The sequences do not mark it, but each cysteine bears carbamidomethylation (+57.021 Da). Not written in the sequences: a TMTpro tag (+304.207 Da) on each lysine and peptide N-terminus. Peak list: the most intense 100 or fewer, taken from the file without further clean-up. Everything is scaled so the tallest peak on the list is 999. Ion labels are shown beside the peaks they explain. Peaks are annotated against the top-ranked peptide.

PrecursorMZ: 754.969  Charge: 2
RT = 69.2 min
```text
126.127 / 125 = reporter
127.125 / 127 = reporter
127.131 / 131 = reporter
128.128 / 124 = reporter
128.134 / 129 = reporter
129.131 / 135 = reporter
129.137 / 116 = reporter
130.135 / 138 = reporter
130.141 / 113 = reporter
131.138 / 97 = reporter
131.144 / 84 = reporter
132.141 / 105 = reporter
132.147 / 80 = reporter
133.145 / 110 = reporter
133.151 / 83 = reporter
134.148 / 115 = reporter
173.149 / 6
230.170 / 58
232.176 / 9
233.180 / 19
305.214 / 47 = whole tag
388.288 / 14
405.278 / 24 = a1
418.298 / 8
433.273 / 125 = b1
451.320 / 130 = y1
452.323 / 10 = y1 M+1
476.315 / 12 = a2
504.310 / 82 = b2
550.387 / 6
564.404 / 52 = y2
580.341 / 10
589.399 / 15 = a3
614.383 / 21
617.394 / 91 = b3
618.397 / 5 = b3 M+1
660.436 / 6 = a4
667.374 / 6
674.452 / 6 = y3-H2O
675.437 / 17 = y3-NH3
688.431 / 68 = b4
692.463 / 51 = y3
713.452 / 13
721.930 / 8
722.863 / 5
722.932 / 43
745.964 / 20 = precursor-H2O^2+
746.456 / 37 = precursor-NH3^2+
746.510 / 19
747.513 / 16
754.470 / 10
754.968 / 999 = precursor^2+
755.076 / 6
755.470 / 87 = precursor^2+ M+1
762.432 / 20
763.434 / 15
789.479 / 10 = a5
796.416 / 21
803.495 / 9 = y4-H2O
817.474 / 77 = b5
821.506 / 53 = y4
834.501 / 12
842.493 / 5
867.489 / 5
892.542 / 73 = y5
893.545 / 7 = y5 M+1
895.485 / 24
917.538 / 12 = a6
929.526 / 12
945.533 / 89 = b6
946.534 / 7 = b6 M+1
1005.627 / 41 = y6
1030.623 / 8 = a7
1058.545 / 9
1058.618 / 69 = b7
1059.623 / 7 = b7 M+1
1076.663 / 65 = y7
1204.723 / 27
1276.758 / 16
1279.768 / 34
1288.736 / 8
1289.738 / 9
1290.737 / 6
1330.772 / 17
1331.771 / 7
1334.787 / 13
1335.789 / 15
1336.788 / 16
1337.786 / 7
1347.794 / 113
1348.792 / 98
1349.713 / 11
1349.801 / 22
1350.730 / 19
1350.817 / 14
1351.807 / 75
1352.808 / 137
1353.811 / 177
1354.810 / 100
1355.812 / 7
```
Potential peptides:
1) QALAEQLK - 0.99
Mods: only the fixed ones
Chemical formula: C55[13C]14H119N13[15N]4O19
Calculated monoisotopic mass: 1507.9219 Da
Bonds covered: 7 of 7
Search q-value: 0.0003
From protein: E3 UFM1-protein ligase 1 (UFL1, O94874)
Position in protein: 670-677
Taxon: Homo sapiens
Precursor neutral mass: 1507.923 Da
Residues whose order the peaks leave open: none

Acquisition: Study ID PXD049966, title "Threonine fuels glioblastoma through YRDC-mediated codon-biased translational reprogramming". Derived from Homo sapiens. Conditions of this sample: strain: GSC456; material: glioblastoma stem cells; health: glioblastoma; fraction: 04. The proteins had been digested by trypsin. Instrument used: Orbitrap Fusion Lumos. Fragmentation used: HCD.